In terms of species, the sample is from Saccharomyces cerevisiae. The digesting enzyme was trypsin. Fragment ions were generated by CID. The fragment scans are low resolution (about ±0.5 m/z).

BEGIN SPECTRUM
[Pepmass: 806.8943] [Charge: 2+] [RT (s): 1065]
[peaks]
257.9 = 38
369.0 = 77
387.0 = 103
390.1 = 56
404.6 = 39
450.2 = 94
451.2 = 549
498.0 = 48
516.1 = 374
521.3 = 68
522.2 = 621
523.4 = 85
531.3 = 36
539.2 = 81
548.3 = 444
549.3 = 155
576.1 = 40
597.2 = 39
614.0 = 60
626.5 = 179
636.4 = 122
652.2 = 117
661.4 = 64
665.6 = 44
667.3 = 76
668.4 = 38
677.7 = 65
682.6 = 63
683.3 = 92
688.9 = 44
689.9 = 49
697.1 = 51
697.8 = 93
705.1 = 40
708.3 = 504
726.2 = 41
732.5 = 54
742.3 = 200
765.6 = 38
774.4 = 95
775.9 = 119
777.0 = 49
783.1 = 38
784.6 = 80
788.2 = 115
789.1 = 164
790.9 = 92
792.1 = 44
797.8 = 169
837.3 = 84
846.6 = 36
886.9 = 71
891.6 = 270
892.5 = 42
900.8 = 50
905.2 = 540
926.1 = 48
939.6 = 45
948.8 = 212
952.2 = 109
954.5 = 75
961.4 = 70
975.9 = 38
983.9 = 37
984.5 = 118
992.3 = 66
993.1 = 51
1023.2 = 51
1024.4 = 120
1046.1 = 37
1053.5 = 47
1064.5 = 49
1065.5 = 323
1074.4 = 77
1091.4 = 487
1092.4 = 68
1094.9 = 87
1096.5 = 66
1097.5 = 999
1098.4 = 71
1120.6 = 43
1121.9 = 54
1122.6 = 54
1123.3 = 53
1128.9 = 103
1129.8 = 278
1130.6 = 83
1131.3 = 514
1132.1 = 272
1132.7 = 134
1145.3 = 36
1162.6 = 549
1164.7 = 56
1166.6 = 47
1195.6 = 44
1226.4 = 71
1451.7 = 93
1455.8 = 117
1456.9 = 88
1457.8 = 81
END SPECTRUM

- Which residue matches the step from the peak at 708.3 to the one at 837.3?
  Observed 129.0, residue mass 129.0, matched to glutamate (E).

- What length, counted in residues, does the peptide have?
  10 amino acid residues.

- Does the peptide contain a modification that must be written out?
  Yes, it is modified: acetylation on the N-terminus and an iTRAQ 8-plex tag on K10.

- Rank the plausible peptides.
  [+42.0106]-SEQEPYEWAK[+304.2054]
Estimated confidence: confident

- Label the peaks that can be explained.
    451.2 y1
  522.2 y2
  708.3 y3
  837.3 y4
  1097.5 y6
  1226.4 y7
  742.3 y9++
  387.0 b3
  516.1 b4
  905.2 b7
  1091.4 b8
  369.0 b3-H2O
  498.0 b4-H2O
  1145.3 b9-NH3
  797.8 parent-H2O++
  523.4 y2 iso1
  1092.4 b8 iso1
  1098.4 y6 iso1

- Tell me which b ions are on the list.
  b3, b4, b7 and b8.

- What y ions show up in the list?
  y1, y2, y3, y4, y6, y7 and y9.

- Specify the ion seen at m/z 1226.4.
  That peak, m/z 1226.4, is y7: the last 7 residues (EPYEWAK), charge 1+.